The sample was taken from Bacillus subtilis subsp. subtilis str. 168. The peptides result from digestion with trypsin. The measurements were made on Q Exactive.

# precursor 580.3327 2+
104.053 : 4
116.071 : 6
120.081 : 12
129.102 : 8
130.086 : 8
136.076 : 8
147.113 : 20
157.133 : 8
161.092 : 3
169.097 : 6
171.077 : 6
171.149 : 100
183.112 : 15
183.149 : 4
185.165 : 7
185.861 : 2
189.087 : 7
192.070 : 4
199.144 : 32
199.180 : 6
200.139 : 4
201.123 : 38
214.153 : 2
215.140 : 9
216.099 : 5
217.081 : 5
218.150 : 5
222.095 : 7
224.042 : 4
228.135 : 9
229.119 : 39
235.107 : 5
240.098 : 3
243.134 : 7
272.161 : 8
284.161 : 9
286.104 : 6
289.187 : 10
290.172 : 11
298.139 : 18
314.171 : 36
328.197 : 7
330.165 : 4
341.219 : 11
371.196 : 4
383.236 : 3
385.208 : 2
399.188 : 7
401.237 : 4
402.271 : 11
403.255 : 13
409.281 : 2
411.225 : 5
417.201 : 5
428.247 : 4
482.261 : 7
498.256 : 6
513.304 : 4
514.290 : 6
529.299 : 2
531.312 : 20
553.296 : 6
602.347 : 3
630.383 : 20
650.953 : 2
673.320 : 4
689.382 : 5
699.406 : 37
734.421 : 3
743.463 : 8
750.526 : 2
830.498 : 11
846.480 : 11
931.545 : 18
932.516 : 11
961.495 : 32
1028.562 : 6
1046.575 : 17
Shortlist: {"IDTSLVQIE[+14.0157]K": 0.90}
PTMs: methylation on E9; Molecular formula: C51H90N12O18; Error: +1.1 ppm; Intensity explained: 35%; Bond coverage: 9 of 9; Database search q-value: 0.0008; From protein: Heme-based aerotactic transducer HemAT (hemAT, O07621); Neutral mass: 1158.651 Da
Interpreted peaks: {"129.102": "y_1-H2O", "130.086": "y_1-NH3", "147.113": "y_1", "201.123": "a_2", "229.119": "b_2", "272.161": "y_2-H2O", "290.172": "y_2", "330.165": "b_3", "341.219": "internal-LVQ", "385.208": "internal-QIE[+14.0157]", "399.188": "b_4-H2O", "401.237": "internal-TSLV", "403.255": "y_3", "417.201": "b_4", "428.247": "internal-SLVQ", "513.304": "y_4-H2O", "514.290": "y_4-NH3", "531.312": "y_4", "630.383": "y_5", "743.463": "y_6", "830.498": "y_7", "931.545": "y_8", "1028.562": "y_9-H2O", "1046.575": "y_9"}